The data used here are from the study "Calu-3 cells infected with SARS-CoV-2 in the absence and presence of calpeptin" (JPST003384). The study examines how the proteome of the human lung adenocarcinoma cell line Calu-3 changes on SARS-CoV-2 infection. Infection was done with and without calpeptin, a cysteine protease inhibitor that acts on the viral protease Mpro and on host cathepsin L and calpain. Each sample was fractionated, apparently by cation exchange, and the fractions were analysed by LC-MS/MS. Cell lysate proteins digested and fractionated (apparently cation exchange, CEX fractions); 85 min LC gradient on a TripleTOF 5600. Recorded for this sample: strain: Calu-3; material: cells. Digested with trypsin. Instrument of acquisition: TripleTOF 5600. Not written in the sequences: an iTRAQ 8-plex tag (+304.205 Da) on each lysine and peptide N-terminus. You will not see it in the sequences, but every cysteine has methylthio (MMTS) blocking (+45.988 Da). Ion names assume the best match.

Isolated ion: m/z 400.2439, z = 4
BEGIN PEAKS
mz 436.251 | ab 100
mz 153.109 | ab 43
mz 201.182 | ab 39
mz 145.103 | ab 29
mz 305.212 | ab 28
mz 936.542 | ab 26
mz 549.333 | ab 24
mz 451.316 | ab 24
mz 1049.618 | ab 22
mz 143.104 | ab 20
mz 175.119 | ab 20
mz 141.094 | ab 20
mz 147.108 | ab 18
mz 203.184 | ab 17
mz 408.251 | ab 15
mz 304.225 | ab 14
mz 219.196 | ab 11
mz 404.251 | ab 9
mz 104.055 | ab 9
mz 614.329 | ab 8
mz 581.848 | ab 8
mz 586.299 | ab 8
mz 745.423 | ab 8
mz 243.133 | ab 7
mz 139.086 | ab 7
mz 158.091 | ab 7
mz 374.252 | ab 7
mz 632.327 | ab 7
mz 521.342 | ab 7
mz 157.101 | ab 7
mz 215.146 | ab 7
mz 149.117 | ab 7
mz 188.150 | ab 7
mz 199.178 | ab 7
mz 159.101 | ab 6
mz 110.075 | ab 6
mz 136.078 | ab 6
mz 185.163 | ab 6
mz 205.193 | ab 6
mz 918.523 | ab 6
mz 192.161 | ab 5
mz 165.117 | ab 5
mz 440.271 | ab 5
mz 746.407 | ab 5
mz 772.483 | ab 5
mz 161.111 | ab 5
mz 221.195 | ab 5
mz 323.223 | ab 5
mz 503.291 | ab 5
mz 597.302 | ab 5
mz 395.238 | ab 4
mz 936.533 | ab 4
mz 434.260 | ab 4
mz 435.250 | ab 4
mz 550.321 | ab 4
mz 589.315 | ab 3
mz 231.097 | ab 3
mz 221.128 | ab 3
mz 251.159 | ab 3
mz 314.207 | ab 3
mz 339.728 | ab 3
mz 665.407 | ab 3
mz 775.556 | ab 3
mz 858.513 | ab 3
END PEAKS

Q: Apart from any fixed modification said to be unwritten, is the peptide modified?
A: No, none to report.

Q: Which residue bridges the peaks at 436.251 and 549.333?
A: Between the peaks lies a gap of 113.082, matching leucine or isoleucine (L/I), for which the residue mass is 113.084.

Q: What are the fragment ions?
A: y1 = 175.119; y3²⁺ = 339.728; y4²⁺ = 404.251; y5 = 936.542; y6 = 1049.618; y7²⁺ = 581.848; b1 = 436.251; b2 = 549.333; y1-NH3 = 158.091; y4-H2O²⁺ = 395.238; y5-H2O = 918.523; a1 = 408.251; a2 = 521.342; imm M = 104.055; tag ion = 305.212

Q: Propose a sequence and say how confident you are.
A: MIIEEAKR (probable); MLLEEAKR (unlikely)
Leucine and isoleucine cannot be told apart here.

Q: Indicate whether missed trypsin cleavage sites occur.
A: The missed-cleavage count is 1, with no cut after K7.

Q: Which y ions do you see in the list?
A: y1, y3, y4, y5, y6 and y7.